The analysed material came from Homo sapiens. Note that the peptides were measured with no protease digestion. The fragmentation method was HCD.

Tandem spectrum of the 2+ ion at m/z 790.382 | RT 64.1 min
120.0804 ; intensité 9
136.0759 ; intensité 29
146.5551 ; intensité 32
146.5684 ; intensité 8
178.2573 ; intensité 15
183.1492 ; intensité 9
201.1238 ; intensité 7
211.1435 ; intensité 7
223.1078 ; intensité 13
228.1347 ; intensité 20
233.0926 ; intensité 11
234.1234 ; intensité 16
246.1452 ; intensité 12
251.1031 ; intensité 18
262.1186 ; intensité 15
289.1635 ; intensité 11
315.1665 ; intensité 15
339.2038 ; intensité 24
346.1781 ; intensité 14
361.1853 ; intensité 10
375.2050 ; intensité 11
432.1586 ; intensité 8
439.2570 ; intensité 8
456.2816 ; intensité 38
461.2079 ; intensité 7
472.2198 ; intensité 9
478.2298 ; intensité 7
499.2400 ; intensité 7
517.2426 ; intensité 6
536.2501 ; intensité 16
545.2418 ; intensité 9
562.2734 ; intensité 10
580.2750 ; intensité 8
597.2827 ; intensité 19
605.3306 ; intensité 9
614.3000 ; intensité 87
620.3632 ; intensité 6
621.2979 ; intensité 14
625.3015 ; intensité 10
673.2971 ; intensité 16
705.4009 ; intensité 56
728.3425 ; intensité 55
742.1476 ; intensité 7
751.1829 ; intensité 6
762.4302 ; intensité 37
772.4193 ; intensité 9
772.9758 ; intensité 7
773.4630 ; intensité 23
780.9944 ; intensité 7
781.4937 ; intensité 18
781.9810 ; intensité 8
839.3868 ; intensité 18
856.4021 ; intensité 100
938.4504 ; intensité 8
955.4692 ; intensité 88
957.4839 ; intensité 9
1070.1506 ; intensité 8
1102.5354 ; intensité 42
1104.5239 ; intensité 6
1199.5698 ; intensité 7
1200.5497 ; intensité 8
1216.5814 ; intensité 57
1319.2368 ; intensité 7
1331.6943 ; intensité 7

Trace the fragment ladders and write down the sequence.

The precursor appears at m/z 790.382 with charge 2+; its neutral mass is 1578.749 Da.

y ions read from the C-terminal end; the starting point is water plus a proton (19.018):
y2 289.1635: +270.1457 = tentatively N + R, order unknown
y4 517.2426: +228.0791 = tentatively M + P, or N + N, order unknown
y5 614.3000: +97.0574 = P
y6 728.3425: +114.0425 = N
y7 856.4021: +128.0596 = Q
y8 955.4692: +99.0671 = V
y9 1102.5354: +147.0662 = F
y10 1216.5814: +114.0460 = N
Beyond the last y ion, up to the whole peptide (MH+): 363.18 = an unresolved gap

b ions in order from the N-terminus, measured from a proton (1.007):
b2 251.1031: +250.0958 = tentatively C + F, or S + Y, order unknown
b4 478.2298: +227.1267 = tentatively A + R, or L/I + N, or Q + V, order unknown
b5 625.3015: +147.0717 = F

Between the cleavages of b 251.1031 and y 1216.5814, by the precursor mass: 113.08 = L/I

Putting the steps together: <gap 250.0958>LNFVQNP<gap 228.0791><gap 270.1457>. This is not a full sequence. Each L may be isoleucine.

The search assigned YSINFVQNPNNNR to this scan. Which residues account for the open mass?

250.0958: YS, 250.095 by calculation
228.0791: NN, 228.086 by calculation
270.1457: NR, 270.144 by calculation
Whole peptide: calculated 1578.754 Da, measured 1578.749.

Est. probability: 99%
Interpreted peaks:
120.0804	F immonium
136.0759	Y immonium
201.1238	int SI
223.1078	a2
228.1347	int IN
233.0926	b2-H2O
234.1234	int NF-CO
251.1031	b2
262.1186	int NF
289.1635	y2
315.1665	int SIN
346.1781	b3-H2O
361.1853	int NFV
375.2050	int INF
461.2079	b4-NH3
478.2298	b4
499.2400	y4-H2O
517.2426	y4
614.3000	y5
625.3015	b5
728.3425	y6
856.4021	y7
938.4504	y8-NH3
955.4692	y8
1102.5354	y9
1216.5814	y10